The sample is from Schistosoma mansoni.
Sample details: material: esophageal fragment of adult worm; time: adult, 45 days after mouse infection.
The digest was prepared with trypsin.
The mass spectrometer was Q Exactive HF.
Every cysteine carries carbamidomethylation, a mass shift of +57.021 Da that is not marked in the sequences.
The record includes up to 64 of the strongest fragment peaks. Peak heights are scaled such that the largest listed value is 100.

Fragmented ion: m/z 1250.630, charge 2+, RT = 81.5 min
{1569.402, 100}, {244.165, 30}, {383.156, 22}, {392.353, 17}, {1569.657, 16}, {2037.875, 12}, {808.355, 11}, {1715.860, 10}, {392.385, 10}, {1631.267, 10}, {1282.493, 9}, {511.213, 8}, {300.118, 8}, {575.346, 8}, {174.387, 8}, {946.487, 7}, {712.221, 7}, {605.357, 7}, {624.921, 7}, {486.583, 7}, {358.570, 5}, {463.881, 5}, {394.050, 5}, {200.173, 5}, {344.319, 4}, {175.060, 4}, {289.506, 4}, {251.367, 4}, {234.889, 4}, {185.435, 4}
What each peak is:
* 244.17 = y2 +PK
* 575.35 = y5 +AFI
* 511.21 = b5
* 808.36 = b8-H2O
Top hit: [Gln->pyro-Glu]-QTNPSDTVGSLDLGGASTQIAFIPK
Certainty: 0.60
Other contenders: none
Neutral mass: 2499.245 Da